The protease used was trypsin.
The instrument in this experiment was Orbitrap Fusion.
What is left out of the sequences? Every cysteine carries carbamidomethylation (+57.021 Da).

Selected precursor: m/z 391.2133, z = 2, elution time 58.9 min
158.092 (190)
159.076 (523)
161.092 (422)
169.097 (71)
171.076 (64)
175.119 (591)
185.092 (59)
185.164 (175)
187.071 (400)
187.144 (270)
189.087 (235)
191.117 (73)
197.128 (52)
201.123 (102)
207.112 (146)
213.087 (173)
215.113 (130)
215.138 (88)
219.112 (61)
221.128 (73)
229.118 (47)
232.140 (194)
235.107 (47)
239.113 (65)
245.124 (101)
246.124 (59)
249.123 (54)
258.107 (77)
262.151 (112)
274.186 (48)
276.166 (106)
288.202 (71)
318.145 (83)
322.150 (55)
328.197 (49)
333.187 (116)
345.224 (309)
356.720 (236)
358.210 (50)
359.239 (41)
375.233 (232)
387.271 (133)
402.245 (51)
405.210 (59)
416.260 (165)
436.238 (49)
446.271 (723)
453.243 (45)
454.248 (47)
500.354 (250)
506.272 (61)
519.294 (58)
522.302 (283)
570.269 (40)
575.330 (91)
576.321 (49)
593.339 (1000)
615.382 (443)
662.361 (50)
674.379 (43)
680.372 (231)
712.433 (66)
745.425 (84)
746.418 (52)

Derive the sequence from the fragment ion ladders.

With a charge of 2+, the precursor at m/z 391.2133 amounts to 780.412 Da as a neutral molecule.

The y series goes from the C-terminus, and its starting value is water plus a proton (19.018):
y1 175.119: +156.101 = R
y2 232.140: +57.021 = G
y3 345.224: +113.084 = L/I
y4 446.271: +101.047 = T
y5 593.339: +147.068 = F
y6 680.372: +87.033 = S
Beyond the last y ion, up to the whole peptide (MH+): 101.05 = T

The matched sequence, TSFTIGR, has a theoretical mass of 780.413 Da. Caveat: nothing in these steps tells L from I.

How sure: 99%
Peak assignments: 158.092: y1-NH3; 161.092: a2; 171.076: b2-H2O; 175.119: y1; 187.144: internal TI-CO; 189.087: b2; 197.128: internal TI-H2O; 207.112: internal SF-CO; 215.113: y2-NH3; 215.138: internal TI; 221.128: internal FT-CO; 232.140: y2; 235.107: internal SF; 249.123: internal FT; 318.145: b3-H2O; 328.197: y3-NH3; 345.224: y3; 446.271: y4; 575.330: y5-H2O; 593.339: y5; 662.361: y6-H2O; 680.372: y6